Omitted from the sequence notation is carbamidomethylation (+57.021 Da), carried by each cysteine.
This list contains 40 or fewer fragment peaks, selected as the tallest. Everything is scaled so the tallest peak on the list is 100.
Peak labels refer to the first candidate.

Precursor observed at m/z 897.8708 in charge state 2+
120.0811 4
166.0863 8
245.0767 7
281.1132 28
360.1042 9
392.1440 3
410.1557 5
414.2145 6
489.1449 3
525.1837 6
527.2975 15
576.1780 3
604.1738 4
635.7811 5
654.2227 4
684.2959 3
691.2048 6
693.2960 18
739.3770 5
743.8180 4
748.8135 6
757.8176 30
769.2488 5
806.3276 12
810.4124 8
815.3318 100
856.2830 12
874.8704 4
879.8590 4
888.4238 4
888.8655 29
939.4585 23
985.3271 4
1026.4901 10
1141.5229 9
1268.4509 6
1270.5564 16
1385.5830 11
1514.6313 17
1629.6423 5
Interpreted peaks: y1 at 166.0863 | y2 at 281.1132 | y3 at 410.1557 | y4 at 525.1837 | y5 at 654.2227 | y6 at 769.2488 | y7 at 856.2830 | y8 at 985.3271 | y11 at 1268.4509 | b3 at 414.2145 | b4 at 527.2975 | b6 at 739.3770 | b7 at 810.4124 | b8 at 939.4585 | b9 at 1026.4901 | b10 at 1141.5229 | b11 at 1270.5564 | b11^2 at 635.7811 | b12 at 1385.5830 | b12^2 at 693.2960 | b13 at 1514.6313 | b13^2 at 757.8176 | b14 at 1629.6423 | b14^2 at 815.3318 | y3-H2O at 392.1440 | b12-H2O^2 at 684.2959 | b13-H2O^2 at 748.8135 | b14-H2O^2 at 806.3276 | parent-H2O^2 at 888.8655 | int DE at 245.0767 | int DED at 360.1042 | int DEDE at 489.1449 | F immonium at 120.0811
Proposed sequence: IYHLPDAESDEDEDF (very high)
Calculated monoisotopic mass: 1793.7268 Da
Intensity explained: 94%
Cleavages seen: 11 of 14
Order not shown by the fragments: I1-H3, P5-D6

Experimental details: Sample details: run type: standard. Fragment ions were generated by HCD. Origin: chemical peptide synthesis.